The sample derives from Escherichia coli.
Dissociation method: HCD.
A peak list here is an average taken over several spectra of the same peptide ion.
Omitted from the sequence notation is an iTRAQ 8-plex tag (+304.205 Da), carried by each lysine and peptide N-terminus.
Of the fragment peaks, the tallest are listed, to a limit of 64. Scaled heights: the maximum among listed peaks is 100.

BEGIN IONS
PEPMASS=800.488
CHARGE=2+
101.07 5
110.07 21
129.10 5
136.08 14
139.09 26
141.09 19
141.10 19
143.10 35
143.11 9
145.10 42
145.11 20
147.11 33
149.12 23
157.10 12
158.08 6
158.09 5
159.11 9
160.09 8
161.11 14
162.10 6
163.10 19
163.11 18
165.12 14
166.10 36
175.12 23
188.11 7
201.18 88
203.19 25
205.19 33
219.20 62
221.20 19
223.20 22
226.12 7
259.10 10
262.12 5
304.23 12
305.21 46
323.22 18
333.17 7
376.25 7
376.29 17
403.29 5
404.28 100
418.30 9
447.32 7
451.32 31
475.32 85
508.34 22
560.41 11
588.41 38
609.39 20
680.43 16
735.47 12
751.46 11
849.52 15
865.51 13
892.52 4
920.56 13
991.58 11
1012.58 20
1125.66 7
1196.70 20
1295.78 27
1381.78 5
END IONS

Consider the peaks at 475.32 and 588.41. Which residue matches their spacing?
They sit 113.09 apart, and that matches leucine or isoleucine (L/I) (residue mass 113.08).

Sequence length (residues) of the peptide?
Peptide length = 10 residues.

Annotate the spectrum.
y1 = 451.32, y2 = 508.34, y3 = 609.39, y4 = 680.43, y5 = 751.46, y6 = 865.51, y7 = 1012.58, y8 = 1125.66, y9 = 1196.70, b1 = 404.28, b2 = 475.32, b3 = 588.41, b4 = 735.47, b5 = 849.52, b6 = 920.56, b7 = 991.58, a1 = 376.29, a2 = 447.32, a3 = 560.41, intact tag = 305.21

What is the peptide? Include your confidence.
{"VAIFNAATGK": 0.99}

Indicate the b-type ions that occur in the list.
b1, b2, b3, b4, b5, b6 and b7.

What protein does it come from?
Large ribosomal subunit protein uL24 (rplX, P60624), residues 70 to 79.

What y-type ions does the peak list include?
y1, y2, y3, y4, y5, y6, y7, y8 and y9.

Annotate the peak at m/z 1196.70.
m/z 1196.70 is identified as y9, representing the last 9 residues (AIFNAATGK), charge 1+.